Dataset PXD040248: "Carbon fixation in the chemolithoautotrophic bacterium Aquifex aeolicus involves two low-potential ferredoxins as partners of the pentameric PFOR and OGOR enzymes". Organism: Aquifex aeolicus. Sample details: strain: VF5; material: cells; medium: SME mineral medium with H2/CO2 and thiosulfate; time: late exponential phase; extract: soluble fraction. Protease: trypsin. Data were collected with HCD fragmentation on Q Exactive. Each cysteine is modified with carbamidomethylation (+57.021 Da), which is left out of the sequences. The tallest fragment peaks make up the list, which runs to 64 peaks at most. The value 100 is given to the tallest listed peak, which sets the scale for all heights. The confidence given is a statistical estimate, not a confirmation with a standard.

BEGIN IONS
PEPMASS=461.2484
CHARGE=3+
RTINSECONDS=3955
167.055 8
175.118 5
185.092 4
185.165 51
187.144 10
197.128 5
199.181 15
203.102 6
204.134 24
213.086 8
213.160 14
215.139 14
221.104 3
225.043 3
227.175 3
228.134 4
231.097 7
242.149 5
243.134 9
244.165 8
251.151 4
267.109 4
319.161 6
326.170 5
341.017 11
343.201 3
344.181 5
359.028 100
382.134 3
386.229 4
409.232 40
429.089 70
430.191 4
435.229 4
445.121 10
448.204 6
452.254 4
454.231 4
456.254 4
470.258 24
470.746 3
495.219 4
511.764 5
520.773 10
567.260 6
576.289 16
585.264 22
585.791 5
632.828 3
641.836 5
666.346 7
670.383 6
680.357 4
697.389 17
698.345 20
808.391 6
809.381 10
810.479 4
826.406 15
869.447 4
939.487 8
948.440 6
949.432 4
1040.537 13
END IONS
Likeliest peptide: VLETLQLHEDGK
Match confidence: confident, 99%
Modifications: none
Error: -1.1 ppm
Backbone bonds with an ion: 10 of 11
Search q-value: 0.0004
Protein match: Uncharacterized protein (aq_1630, O67552)
Order not fixed by the main ion series: G11-K12
Peaks accounted for: 185.165 a2, 204.134 y2, 213.160 b2, 319.161 y3, 326.170 int LET-18, 344.181 int LET, 382.134 int HED, 430.191 y4-18, 448.204 y4, 495.219 int LHED, 511.764 y9-18^2, 520.773 y9^2, 576.289 y10-18^2, 585.264 y5, 632.828 y11-18^2, 641.836 y11^2, 698.345 y6, 808.391 y7-18, 809.381 y7-17, 826.406 y7, 939.487 y8, 1040.537 y9